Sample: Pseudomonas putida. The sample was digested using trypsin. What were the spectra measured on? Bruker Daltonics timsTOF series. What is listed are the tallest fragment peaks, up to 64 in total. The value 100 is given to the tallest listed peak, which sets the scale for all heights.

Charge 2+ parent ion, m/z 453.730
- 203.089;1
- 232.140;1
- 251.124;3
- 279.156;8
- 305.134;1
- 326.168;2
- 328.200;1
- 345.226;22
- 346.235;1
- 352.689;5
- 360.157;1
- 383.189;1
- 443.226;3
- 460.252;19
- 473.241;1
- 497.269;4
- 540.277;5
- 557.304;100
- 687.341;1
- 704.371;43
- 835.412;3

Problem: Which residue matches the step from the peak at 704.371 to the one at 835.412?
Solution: The gap amounts to 131.041; the matching residue is methionine (M) at residue mass 131.040.

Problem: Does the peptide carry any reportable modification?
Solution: Nope.

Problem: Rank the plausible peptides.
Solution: AMFPDIGR
Confidence: 99%
Not ruled out: none

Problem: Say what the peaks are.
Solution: 557.304 (y5) | 704.371 (y6) | 345.226 (y3) | 460.252 (y4) | 279.156 (y5(2+)) | 540.277 (y5-NH3) | 352.689 (y6(2+)) | 443.226 (y4-NH3) | 835.412 (y7) | 328.200 (y3-NH3) | 473.241 (internal FPDI) | 360.157 (internal FPD) | 203.089 (b2) | 232.140 (y2) | 687.341 (y6-NH3)